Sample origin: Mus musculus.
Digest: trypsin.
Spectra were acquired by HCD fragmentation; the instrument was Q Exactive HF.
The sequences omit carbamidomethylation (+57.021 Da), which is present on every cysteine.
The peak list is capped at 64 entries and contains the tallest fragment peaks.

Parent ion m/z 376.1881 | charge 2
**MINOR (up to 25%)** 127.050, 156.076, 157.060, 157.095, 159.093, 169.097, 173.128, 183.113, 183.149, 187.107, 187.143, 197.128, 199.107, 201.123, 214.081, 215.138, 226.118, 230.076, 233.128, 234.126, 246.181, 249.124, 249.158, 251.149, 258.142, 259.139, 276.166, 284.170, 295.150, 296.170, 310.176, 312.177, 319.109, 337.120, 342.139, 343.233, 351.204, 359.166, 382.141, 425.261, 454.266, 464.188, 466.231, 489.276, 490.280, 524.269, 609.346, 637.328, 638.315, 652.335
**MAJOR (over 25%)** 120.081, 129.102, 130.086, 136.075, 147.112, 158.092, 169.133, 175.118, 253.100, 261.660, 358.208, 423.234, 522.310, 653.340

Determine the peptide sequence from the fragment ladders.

The precursor at m/z 376.1881, charge 2+, has a neutral mass of 750.362 Da.

y series, reading in from the C-terminus, initial value water plus a proton (19.018):
y1 175.118: +156.100 = R
y2 276.166: +101.048 = T
y3 423.234: +147.068 = F
y5 637.328: +214.094 = a gap consistent with D + V
Remainder from the last y ion to MH+: 114.04 = tentatively N, or G + G

From these steps alone: <gap 114.04><gap 214.094>FTR.

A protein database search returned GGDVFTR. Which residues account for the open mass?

GG accounts for the 114.04 gap (calc. 114.043).
DV accounts for the 214.094 gap (calc. 214.095).
The peptide's calculated mass is 750.366 Da.

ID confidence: near certain, 98%
Fragment matches:
  120.08 imm. F
  158.09 y1-NH3
  159.09 y1-NH3 13C
  175.12 y1
  230.08 b3
  259.14 y2-NH3
  276.17 y2
  423.23 y3
  637.33 y5